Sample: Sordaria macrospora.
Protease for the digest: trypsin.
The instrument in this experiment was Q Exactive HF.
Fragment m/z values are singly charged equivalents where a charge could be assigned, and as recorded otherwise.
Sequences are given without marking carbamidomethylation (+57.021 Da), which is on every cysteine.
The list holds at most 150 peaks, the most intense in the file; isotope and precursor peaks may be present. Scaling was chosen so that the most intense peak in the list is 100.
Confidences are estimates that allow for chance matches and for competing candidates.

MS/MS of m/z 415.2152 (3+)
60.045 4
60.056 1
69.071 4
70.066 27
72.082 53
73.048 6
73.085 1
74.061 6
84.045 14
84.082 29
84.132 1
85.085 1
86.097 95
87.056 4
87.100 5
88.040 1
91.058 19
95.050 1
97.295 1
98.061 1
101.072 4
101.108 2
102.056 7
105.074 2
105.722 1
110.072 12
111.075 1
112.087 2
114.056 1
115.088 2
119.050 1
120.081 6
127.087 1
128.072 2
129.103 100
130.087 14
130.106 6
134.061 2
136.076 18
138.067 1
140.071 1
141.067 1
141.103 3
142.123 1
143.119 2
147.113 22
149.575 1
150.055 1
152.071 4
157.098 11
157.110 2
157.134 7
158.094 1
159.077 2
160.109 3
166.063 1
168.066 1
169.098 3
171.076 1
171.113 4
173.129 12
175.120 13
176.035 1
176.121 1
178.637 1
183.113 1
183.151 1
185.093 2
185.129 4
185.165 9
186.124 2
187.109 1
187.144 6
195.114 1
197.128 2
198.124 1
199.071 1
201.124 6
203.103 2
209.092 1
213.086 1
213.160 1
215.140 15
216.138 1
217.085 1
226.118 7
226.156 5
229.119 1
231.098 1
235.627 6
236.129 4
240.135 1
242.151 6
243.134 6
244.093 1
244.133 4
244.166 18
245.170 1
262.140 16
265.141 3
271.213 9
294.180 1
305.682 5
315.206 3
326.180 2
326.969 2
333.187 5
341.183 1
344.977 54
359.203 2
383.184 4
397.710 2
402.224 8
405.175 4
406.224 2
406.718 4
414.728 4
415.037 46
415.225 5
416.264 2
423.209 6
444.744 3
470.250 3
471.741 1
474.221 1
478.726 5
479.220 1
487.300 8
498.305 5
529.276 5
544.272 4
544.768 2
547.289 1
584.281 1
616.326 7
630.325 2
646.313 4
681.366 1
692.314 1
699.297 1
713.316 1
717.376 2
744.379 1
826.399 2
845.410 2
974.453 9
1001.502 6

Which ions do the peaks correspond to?
a2 (129.103) | L/I immonium (86.097) | V immonium (72.082) | K-NH3 immonium (84.082) | P immonium (70.066) | y1 (147.113) | y2 (262.140) | int(IE-CO) (215.140) | y1-NH3 (130.087) | E-H2O immonium (84.045) | b2 (157.098) | int(VI-CO) (185.165) | y8 (974.453) | E immonium (102.056) | y1²⁺ (74.061) | int(IE) (243.134) | y7²⁺ (423.209) | a2 iso1 (130.106) | y8-H2O²⁺ (478.726) | L/I immonium iso1 (87.100) | y9²⁺ (544.272) | y2-H2O (244.133) | N immonium (87.056) | int(PD-CO) (185.093) | y7 (845.410) | R-NH3 immonium (112.087) | K immonium (101.108) | y5 (630.325) | int(ET-CO) (203.103) | D immonium (88.040) | int(VI) (213.160) | y4 (474.221) | y8-NH3²⁺ (479.220) | int(ET) (231.098) | int(PD) (213.086) | V immonium iso1 (73.085) | K-NH3 immonium iso1 (85.085)

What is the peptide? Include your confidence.
GVIETNRPDDK, secure

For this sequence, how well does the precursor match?
Theoretical m/z = 415.2141, thus error = +2.7 ppm.

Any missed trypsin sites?
Missed sites: 0.

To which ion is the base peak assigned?
Ion: a2. m/z: 129.103. Corresponds to the first 2 residues (GV), charge 1+, minus CO.

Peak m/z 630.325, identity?
Ion: y5. m/z: 630.325. Corresponds to the last 5 residues (RPDDK), charge 1+.